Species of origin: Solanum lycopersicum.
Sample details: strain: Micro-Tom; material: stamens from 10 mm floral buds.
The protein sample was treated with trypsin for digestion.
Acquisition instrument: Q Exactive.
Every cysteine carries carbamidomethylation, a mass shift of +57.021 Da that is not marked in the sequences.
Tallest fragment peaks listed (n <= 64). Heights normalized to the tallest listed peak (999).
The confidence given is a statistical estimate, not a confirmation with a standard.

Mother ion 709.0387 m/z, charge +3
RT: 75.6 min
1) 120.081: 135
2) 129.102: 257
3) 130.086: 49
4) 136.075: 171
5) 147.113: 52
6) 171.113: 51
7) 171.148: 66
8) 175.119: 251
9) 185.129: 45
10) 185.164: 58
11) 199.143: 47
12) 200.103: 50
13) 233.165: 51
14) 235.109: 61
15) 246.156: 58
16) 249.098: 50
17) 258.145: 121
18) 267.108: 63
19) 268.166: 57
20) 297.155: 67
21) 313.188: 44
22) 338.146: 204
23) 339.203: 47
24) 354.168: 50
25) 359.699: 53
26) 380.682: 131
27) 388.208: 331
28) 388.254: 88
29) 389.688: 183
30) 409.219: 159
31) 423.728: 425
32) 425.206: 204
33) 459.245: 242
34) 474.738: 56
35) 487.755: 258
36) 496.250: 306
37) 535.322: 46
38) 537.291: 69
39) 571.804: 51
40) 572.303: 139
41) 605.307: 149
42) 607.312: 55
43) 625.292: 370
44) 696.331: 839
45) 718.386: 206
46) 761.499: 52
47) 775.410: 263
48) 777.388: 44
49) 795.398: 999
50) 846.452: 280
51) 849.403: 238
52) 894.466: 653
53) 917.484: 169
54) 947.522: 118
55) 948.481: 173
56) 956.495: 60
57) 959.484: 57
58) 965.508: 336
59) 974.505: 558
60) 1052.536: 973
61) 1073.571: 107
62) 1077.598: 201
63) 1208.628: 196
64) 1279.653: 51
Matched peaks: immonium Y at 136.075 | internal VA at 171.113 | internal VV-CO at 171.148 | y1 at 175.119 | internal AL at 185.129 | internal VV at 199.143 | internal GAA at 200.103 | internal YA at 235.109 | y2 at 246.156 | b2-H2O at 249.098 | internal VSA at 258.145 | b2 at 267.108 | internal APV at 268.166 | internal ALGA at 313.188 | b3 at 338.146 | internal APVA at 339.203 | b7^2+ at 359.699 | b8^2+ at 388.208 | y7-NH3^2+ at 389.688 | y3 at 409.219 | b9^2+ at 423.728 | b10^2+ at 459.245 | y9-NH3^2+ at 474.738 | b11^2+ at 487.755 | y4 at 496.250 | b12^2+ at 537.291 | b13-H2O^2+ at 571.804 | b6 at 605.307 | y5 at 625.292 | y6 at 696.331 | b7 at 718.386 | b8 at 775.410 | y7-H2O at 777.388 | y7 at 795.398 | b9 at 846.452 | y8 at 894.466 | b10 at 917.484 | y9-NH3 at 948.481 | b11-H2O at 956.495 | y9 at 965.508 | b11 at 974.505 | y10 at 1052.536 | b12 at 1073.571 | y12 at 1208.628 | y13 at 1279.653
Peptide call: EHAPVALGAAGVSAVVAESYAR (very high)
Theoretical neutral mass: 2124.0964 Da
Backbone bonds with an ion: 18 of 21
Observed mass: 2124.094 Da
Order not shown by the fragments: E1-H2, P4-A6